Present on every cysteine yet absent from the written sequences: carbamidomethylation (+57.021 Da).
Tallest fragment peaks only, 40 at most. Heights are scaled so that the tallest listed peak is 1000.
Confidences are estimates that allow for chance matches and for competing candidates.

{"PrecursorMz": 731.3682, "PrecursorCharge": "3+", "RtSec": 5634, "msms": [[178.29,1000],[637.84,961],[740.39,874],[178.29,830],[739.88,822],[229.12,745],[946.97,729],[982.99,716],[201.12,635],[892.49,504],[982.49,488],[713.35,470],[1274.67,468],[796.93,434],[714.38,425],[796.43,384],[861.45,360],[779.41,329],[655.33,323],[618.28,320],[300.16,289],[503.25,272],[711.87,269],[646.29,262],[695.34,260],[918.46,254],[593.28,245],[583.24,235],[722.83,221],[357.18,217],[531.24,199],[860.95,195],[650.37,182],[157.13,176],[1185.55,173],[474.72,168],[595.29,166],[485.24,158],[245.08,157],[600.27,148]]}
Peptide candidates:
1. DLAGDELGFPGSLFLSHFNR (90%)
Formula: C100H146N26O30 | Bonds covered: 7 of 19 | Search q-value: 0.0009 | Source protein: Adenosine deaminase (add, Q8X661) | Peptide ends: one end was not made by the enzyme | Order taken from the database: D1-L2, G8-F9, P10-R20
Labelled peaks: y(11) 1274.67, y(11)++ 637.84, y(13)++ +GF 739.88, y(14)++ +L 796.43, y(15)++ +E 860.95, y(16)++ +D 918.46, y(17)++ +G 946.97, y(18)++ +A 982.49, y(18)+++ 655.33, b(2) +DL 229.12, b(3) +A 300.16, b(4) +G 357.18, b(6)-H2O 583.24, a(2) 201.12, y(13)++ isotope 740.39, y(14)++ isotope 796.93, y(15)++ isotope 861.45, y(18)++ isotope 982.99

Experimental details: The sample was sourced from Escherichia coli. The study examines how the 30S ribosomal subunit is recruited to mRNAs by ribosomal protein bS1 and RNA polymerase, combining cryo-EM, single-molecule fluorescence and whole-cell cross-linking mass spectrometry. These runs are peptide size-exclusion fractions of one cross-linked E. coli sample enriched by RNA polymerase (RpoB) pull-down, each injected once or twice. Sample conditions: fraction: peptide SEC fraction 8. Digestion of the proteins employed trypsin. Fragmentation: HCD; instrument: Orbitrap Fusion Lumos.